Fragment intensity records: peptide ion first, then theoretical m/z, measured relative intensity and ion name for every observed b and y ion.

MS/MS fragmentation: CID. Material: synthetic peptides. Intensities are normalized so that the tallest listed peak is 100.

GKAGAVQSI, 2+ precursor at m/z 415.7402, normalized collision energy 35
132.102 (14) [y1]
186.124 (38) [b2]
219.134 (72) [y2]
242.648 (2) [b6^2+]
257.161 (4) [b3]
306.677 (3) [b7^2+]
314.182 (12) [b4]
347.193 (58) [y3]
350.193 (18) [b8^2+]
385.219 (40) [b5]
387.229 (5) [y8^2+]
446.261 (26) [y4]
484.288 (83) [b6]
517.298 (8) [y5]
574.320 (6) [y6]
612.346 (100) [b7]
645.357 (59) [y7]
699.378 (47) [b8]

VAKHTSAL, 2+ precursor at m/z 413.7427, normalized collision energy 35
132.102 (10) [y1]
171.113 (20) [b2]
203.139 (22) [y2]
264.642 (2) [y5^2+]
269.161 (1) [b5^2+]
290.171 (8) [y3]
299.208 (15) [b3]
312.677 (7) [b6^2+]
328.690 (27) [y6^2+]
348.195 (100) [b7^2+]
364.208 (67) [y7^2+]
391.219 (40) [y4]
436.267 (6) [b4]
528.278 (16) [y5]
537.314 (21) [b5]
624.346 (25) [b6]
656.373 (70) [y6]
695.383 (21) [b7]
727.410 (21) [y7]

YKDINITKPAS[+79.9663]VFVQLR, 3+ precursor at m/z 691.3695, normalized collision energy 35
258.169 (3) [y4^2+]
260.642 (1) [b4^2+]
288.203 (5) [y2]
292.166 (28) [b2]
317.663 (2) [b5^2+]
331.703 (2) [y5^2+]
374.205 (2) [b6^2+]
381.237 (5) [y6^2+]
407.193 (19) [b3]
416.262 (19) [y3]
424.729 (3) [b7^2+]
464.736 (2) [y7^2+]
488.777 (5) [b8^2+]
500.255 (51) [y8^2+]
515.330 (26) [y4]
520.277 (18) [b4]
537.303 (6) [b9^2+]
548.781 (49) [y9^2+]
572.822 (9) [b10^2+]
612.829 (29) [y10^2+]
634.320 (22) [b5]
656.321 (9) [b11^2+]
662.398 (70) [y5]
663.352 (82) [y11^2+]
705.855 (3) [b12^2+]
719.895 (14) [y12^2+]
747.404 (27) [b6]
761.467 (23) [y6]
776.916 (33) [y13^2+]
779.389 (3) [b13^2+]
828.923 (5) [b14^2+]
833.458 (33) [y14^2+]
848.451 (24) [b7]
890.971 (100) [y15^2+]
892.953 (7) [b15^2+]
928.465 (10) [y7]
949.495 (2) [b16^2+]
955.019 (4) [y16^2+]
976.546 (29) [b8]
999.502 (21) [y8]
1096.555 (28) [y9]
1144.636 (2) [b10]
1224.650 (2) [y10]
1325.698 (2) [y11]

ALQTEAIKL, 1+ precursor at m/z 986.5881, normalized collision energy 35
313.187 (4) [b3]
373.281 (9) [y3]
414.235 (6) [b4]
444.318 (14) [y4]
543.277 (18) [b5]
573.361 (6) [y5]
614.314 (100) [b6]
674.408 (15) [y6]
727.398 (78) [b7]
802.467 (7) [y7]
855.493 (11) [b8]
915.551 (1) [y8]

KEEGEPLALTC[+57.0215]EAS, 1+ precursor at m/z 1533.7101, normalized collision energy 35
567.208 (2) [y5]
573.251 (6) [b5]
670.304 (1) [b6]
680.292 (3) [y6]
751.329 (3) [y7]
783.388 (19) [b7]
854.425 (31) [b8]
961.466 (60) [y9]
967.509 (57) [b9]
1068.557 (29) [b10]
1090.509 (2) [y10]
1147.530 (11) [y11]
1228.588 (20) [b11]
1276.573 (5) [y12]
1357.630 (52) [b12]
1405.615 (7) [y13]
1428.667 (100) [b13]

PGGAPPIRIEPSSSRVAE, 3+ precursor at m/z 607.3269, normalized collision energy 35
212.103 (4) [b3]
283.140 (9) [b4]
416.712 (3) [y8^2+]
481.233 (1) [y9^2+]
494.782 (8) [b10^2+]
537.775 (2) [y10^2+]
543.309 (2) [b11^2+]
561.299 (2) [y5]
586.825 (1) [b12^2+]
590.330 (4) [b7]
672.367 (1) [y12^2+]
673.857 (1) [b14^2+]
720.894 (11) [y13^2+]
735.363 (2) [y7]
751.907 (1) [b15^2+]
769.420 (100) [y14^2+]
804.939 (4) [y15^2+]
832.416 (9) [y8]
833.450 (22) [y16^2+]
836.960 (10) [b17^2+]
861.960 (32) [y17^2+]
988.557 (1) [b10]

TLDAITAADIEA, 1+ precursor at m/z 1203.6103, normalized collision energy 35
514.287 (4) [b5]
589.283 (2) [y6]
615.335 (3) [b6]
686.372 (13) [b7]
690.330 (10) [y7]
757.409 (19) [b8]
803.415 (1) [y8]
872.436 (60) [b9]
874.452 (1) [y9]
985.520 (100) [b10]
989.479 (1) [y10]
1114.563 (74) [b11]

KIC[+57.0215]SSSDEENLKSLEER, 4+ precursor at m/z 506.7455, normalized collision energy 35
288.644 (11) [b5^2+]
332.160 (6) [b6^2+]
381.211 (11) [y6^2+]
389.674 (17) [b7^2+]
402.217 (17) [b3]
416.214 (11) [y10^3+]
433.204 (17) [y3]
437.753 (6) [y7^2+]
454.556 (67) [y11^3+]
464.554 (11) [b12^3+]
483.567 (50) [y12^3+]
489.249 (28) [b4]
493.565 (100) [b13^3+]
494.775 (28) [y8^2+]
541.588 (11) [y14^3+]
559.296 (61) [y9^2+]
576.281 (22) [b5]
594.932 (6) [y15^3+]
623.817 (67) [y10^2+]
633.320 (11) [y5]
663.313 (17) [b6]
681.331 (89) [y11^2+]
724.847 (78) [y12^2+]
739.843 (11) [b13^2+]

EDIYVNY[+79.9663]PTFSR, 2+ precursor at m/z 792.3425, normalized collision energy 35
245.077 (4) [b2]
262.151 (6) [y2]
358.161 (9) [b3]
409.219 (5) [y3]
425.678 (2) [y6^2+]
482.700 (5) [y7^2+]
510.267 (1) [y4]
521.224 (11) [b4]
532.234 (3) [y8^2+]
607.320 (64) [y5]
613.766 (46) [y9^2+]
620.293 (26) [b5]
670.308 (24) [y10^2+]
727.821 (8) [y11^2+]
734.336 (18) [b6]
850.349 (27) [y6]
964.392 (100) [y7]
977.365 (23) [b7]
1063.461 (54) [y8]
1074.418 (1) [b8]
1175.466 (1) [b9]
1226.524 (26) [y9]
1322.534 (4) [b10]
1339.608 (3) [y10]
1409.566 (5) [b11]
1454.635 (2) [y11]

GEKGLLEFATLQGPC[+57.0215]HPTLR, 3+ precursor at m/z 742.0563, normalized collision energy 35
243.140 (3) [b5^2+]
299.682 (3) [b6^2+]
312.185 (3) [y5^2+]
315.166 (3) [b3]
372.188 (3) [b4]
392.200 (2) [y6^2+]
440.727 (13) [y7^2+]
469.237 (25) [y8^2+]
485.272 (18) [b5]
486.303 (41) [y4]
533.267 (3) [y9^2+]
580.322 (3) [b11^2+]
589.809 (5) [y10^2+]
598.356 (21) [b6]
623.362 (13) [y5]
640.332 (16) [y11^2+]
644.351 (7) [b12^2+]
672.862 (8) [b13^2+]
675.851 (11) [y12^2+]
721.388 (31) [b14^2+]
727.398 (28) [b7]
749.385 (8) [y13^2+]
783.393 (5) [y6]
801.403 (5) [b15^2+]
813.906 (44) [y14^2+]
869.933 (10) [b16^2+]
870.448 (72) [y15^2+]
874.467 (8) [b8]
880.446 (28) [y7]
918.459 (7) [b17^2+]
926.991 (10) [y16^2+]
937.467 (44) [y8]
945.504 (7) [b9]
955.501 (100) [y17^2+]
968.983 (5) [b18^2+]
1019.549 (7) [y18^2+]
1025.525 (8) [b19^2+]
1046.552 (8) [b10]
1065.526 (20) [y9]
1159.636 (7) [b11]
1178.610 (3) [y10]
1279.658 (3) [y11]
1287.694 (8) [b12]
1344.716 (5) [b13]
1497.763 (2) [y13]

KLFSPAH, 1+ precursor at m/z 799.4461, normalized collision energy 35
227.114 (2) [y2]
242.186 (1) [b2]
324.167 (63) [y3]
389.255 (8) [b3]
411.199 (25) [y4]
476.287 (40) [b4]
558.267 (30) [y5]
573.340 (12) [b5]
644.377 (100) [b6]
671.351 (52) [y6]